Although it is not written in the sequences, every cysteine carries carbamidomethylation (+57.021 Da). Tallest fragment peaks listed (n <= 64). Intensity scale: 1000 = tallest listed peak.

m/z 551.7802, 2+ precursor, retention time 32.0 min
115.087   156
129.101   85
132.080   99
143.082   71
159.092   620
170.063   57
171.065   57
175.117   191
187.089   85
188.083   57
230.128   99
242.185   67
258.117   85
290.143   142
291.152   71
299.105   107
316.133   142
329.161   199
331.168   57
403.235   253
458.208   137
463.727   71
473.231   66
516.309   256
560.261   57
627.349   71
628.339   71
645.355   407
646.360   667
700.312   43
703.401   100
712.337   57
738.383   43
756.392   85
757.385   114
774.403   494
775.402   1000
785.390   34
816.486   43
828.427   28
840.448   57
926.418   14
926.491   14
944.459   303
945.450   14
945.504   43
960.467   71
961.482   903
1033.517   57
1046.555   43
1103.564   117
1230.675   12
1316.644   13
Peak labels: y1 +R = 175.12, y2 +D = 290.14, y3 +I = 403.24, y4 +L = 516.31, y5 +E = 645.36, y6 +E = 774.40, y7 +W = 960.47, b2 +AA = 143.08, b3 +W = 329.16, b4 +E = 458.21, y5-H2O = 627.35, y5-NH3 = 628.34, y6-H2O = 756.39, y6-NH3 = 757.39, a2 = 115.09, immonium W = 159.09
Interpretation: AAWEELIDR, 0.99
Chemical formula: C49H75N13O16
Monoisotopic mass: 1101.5455 Da
Error: +0.3 ppm
Intensity explained: 41%
Bonds covered: 7 of 8
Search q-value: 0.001
Taxon: Cicer arietinum
Residues whose order the peaks leave open: none

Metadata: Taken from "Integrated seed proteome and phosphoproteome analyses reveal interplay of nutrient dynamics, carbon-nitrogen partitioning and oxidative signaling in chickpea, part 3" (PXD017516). Sample organism: Cicer arietinum. Phosphoproteome study of chickpea seeds across three sequential developmental phases (nutrient synthesis, accumulation and utilization), spanning the photoheterotrophic developing seed to mature and germinating seeds. TiO2-enriched phosphopeptides from each phase were analysed in triplicate. Proteolysis: trypsin. The mass spectrometer used for acquisition was TripleTOF 6600.